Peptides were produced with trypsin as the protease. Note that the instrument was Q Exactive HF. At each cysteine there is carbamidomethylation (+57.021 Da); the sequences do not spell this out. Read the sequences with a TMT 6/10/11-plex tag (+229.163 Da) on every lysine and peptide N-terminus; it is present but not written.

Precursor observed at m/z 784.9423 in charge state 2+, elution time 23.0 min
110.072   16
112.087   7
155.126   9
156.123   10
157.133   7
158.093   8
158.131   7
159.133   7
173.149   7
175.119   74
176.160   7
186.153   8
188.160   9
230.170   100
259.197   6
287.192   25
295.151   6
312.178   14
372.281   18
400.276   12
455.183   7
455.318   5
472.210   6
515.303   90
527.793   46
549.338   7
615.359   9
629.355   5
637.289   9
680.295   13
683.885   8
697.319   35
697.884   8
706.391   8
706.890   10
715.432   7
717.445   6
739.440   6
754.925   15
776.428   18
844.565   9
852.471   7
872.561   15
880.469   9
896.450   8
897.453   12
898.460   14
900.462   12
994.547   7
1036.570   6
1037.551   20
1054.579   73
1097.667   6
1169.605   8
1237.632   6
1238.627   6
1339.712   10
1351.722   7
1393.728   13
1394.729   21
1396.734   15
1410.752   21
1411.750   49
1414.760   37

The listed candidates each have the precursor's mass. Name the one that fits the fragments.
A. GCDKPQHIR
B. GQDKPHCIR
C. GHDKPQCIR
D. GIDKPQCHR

Best fit: D
Series b and y, matched ions: 3 for A, 3 for B, 3 for C and 15 for D.

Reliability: 99%
Fragment matches: 230.170 [intact tag], 515.303 [b3+], 175.119 [y1+], 1054.579 [y6+], 527.793 [y6++], 697.319 [y5+], 287.192 [b1+], 1037.551 [y6-NH3+], 372.281 [a2+], 776.428 [prec-NH3++], 110.072 [imm. H], 872.561 [b4+], 312.178 [y2+], 680.295 [y5-NH3+], 400.276 [b2+], 844.565 [a4+], 158.093 [y1-NH3+], 697.884 [b8++], 1169.605 [y7+], 549.338 [b6++], 112.087 [imm. R-NH3], 455.183 [y3-NH3+], 472.210 [y3+], 259.197 [a1+], 295.151 [y2-NH3+], 1097.667 [b6+], 455.318 [KP internal], 629.355 [b7++]